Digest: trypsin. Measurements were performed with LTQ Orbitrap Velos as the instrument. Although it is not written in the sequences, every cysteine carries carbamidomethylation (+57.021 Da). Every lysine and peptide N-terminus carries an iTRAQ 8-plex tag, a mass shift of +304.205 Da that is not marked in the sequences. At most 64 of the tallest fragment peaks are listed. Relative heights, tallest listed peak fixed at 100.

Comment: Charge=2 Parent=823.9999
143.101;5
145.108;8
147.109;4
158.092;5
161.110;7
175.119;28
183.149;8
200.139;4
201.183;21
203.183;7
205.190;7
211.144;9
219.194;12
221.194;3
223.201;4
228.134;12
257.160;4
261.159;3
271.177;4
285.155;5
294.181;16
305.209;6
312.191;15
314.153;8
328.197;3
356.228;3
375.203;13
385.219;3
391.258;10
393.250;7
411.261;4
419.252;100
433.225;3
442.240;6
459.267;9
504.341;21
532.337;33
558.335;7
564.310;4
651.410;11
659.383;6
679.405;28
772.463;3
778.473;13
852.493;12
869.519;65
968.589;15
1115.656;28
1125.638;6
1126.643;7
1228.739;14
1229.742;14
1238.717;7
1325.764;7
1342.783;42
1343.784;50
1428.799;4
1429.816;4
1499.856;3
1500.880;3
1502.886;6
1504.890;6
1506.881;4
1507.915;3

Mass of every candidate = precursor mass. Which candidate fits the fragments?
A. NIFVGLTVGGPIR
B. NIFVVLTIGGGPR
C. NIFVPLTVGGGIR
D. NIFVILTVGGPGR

Answer: C

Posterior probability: 0.99
Interpreted peaks:
419.252	b1
869.519	y9
532.337	b2
679.405	b3
175.119	y1
1115.656	y11
504.341	a2
294.181	internal-PLT-H2O
312.191	internal-PLT
968.589	y10
1229.742	y12 isotope
1228.739	y12
778.473	b4
852.493	y9-NH3
228.134	internal-GGI
651.410	a3
391.258	a1
459.267	y5
211.144	internal-PL
183.149	internal-PL-CO
558.335	y6
442.240	y5-NH3
659.383	y7
158.092	y1-NH3
285.155	internal-GGGI
411.261	internal-VPLT
271.177	y2-NH3
328.197	y3-NH3
385.219	y4-NH3
261.159	internal-IF
772.463	y8